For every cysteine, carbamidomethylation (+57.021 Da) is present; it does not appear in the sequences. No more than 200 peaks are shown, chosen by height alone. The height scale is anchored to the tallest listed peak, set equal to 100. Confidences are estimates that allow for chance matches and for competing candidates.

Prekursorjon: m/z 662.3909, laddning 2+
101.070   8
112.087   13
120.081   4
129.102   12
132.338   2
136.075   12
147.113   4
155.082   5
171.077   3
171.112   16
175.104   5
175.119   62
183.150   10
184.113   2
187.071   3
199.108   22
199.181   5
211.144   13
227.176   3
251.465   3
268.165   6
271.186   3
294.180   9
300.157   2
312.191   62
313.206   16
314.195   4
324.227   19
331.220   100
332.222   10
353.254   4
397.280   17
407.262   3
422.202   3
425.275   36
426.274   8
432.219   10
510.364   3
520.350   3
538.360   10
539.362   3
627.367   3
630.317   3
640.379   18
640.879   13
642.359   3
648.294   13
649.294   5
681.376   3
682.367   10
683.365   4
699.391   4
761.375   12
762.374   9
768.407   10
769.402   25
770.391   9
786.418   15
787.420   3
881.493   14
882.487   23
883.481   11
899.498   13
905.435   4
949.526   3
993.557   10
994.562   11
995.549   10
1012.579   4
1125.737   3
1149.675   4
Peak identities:
y1 +R: 175.119
y2 +R: 331.220
y5 +PVD: 642.359
y6 +G: 699.391
y7 +S: 786.418
y8 +I: 899.498
y9 +I: 1012.579
b2 +TP: 199.108
b3 +L: 312.191
b4 +I: 425.275
b5 +I: 538.360
b10: 993.557
b11 +R: 1149.675
y2-17: 314.195
y6-18: 681.376
y6-17: 682.367
y7-18: 768.407
y7-17: 769.402
y8-18: 881.493
y8-17: 882.487
y9-18: 994.562
y9-17: 995.549
b3-18: 294.180
b4-18: 407.262
b5-18: 520.350
a2: 171.112
a4: 397.280
a5: 510.364
internal-GP: 155.082
internal-PL-28: 183.150
internal-LI-28: 199.181
internal-PL: 211.144
internal-LI: 227.176
internal-PLI: 324.227
imm R-17: 112.087
y2 isotope: 332.222
b4 isotope: 426.274
b5 isotope: 539.362
y6-17 isotope: 683.365
y7 isotope: 787.420
Best hit: TPLIISGPVDRR, 99%
Chemical formula: C58H102N18O17
Precursor error: +0.2 ppm
Matched intensity: 74%
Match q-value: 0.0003
Protein match: Protein translocase subunit SecA (secA, O25475)
Protein positions: 228-239
Measured neutral mass: 1322.767 Da
Order not shown by the fragments: T1-P2, P8-D10

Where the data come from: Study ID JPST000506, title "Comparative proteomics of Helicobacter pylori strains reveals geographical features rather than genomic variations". Sample conditions: organism: Helicobacter pylori. Enzyme: trypsin.